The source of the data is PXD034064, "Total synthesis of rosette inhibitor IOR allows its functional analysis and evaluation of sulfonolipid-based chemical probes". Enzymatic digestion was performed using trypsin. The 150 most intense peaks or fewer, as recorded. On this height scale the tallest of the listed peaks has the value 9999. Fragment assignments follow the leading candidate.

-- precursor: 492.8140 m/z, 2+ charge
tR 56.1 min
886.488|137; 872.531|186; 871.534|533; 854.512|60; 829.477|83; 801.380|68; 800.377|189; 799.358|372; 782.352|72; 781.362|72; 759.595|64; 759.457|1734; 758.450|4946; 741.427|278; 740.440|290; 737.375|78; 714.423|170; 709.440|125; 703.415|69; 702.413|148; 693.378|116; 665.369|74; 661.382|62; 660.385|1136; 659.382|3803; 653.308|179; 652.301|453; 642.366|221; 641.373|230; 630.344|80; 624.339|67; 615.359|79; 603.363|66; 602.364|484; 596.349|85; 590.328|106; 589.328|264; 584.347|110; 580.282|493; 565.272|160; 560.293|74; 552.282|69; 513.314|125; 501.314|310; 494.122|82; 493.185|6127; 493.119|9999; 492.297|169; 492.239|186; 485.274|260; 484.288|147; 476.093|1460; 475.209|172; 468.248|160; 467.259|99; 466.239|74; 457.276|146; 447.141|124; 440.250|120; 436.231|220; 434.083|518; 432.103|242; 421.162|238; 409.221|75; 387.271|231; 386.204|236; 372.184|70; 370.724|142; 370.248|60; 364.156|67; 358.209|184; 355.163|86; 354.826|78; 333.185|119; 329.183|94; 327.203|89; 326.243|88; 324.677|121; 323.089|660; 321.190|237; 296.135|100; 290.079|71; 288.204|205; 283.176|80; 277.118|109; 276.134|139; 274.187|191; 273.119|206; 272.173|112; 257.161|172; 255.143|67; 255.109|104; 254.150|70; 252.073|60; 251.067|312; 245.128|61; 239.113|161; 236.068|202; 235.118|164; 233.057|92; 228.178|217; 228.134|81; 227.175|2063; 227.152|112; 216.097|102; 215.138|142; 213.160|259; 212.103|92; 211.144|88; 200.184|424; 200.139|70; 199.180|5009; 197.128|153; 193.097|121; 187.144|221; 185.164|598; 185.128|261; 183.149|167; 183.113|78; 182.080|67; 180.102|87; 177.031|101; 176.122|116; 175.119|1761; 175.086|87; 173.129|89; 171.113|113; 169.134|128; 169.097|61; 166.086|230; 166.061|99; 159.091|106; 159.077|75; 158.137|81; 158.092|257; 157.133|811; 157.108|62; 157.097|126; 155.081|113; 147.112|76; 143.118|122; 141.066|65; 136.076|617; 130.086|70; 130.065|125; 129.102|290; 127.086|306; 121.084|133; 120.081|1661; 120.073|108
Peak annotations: 129.10 [int VG-CO], 141.07 [int GT-H2O], 157.10 [int VG], 157.11 [y1-H2O], 158.09 [y1-NH3], 159.08 [int GT], 175.12 [y1], 176.12 [y1 iso1], 185.16 [int LV-CO], 199.18 [a2], 200.14 [int NL-CO], 200.18 [a2 iso1], 213.16 [int LV], 216.10 [int TN], 227.18 [b2], 228.13 [int NL], 228.18 [b2 iso1], 255.11 [int GTN-H2O], 257.16 [y2-NH3], 273.12 [int GTN], 274.19 [y2], 321.19 [y6-H2O^2+], 326.24 [b3], 327.20 [int NLV], 329.18 [int TNL], 370.25 [y3-NH3], 370.72 [y7-H2O^2+], 372.18 [int VGTN], 386.20 [int GTNL], 387.27 [y3], 484.29 [y4-NH3], 501.31 [y4], 584.35 [y5-H2O], 602.36 [y5], 603.36 [y5 iso1], 641.37 [y6-H2O], 659.38 [y6], 660.39 [y6 iso1], 661.38 [y6 iso2], 740.44 [y7-H2O], 741.43 [y7-NH3], 758.45 [y7], 759.46 [y7 iso1], 854.51 [y8-NH3], 871.53 [y8], 872.53 [y8 iso1]
Candidate peptides:
1. LLVGTNLVR | 99%
Chemical formula: C44H81N13O12; Matched intensity: 44%; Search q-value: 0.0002; Protein match: Vacuolar protein sorting-associated protein 35 (PTSG_09790, F2UP25); Organism: Salpingoeca rosetta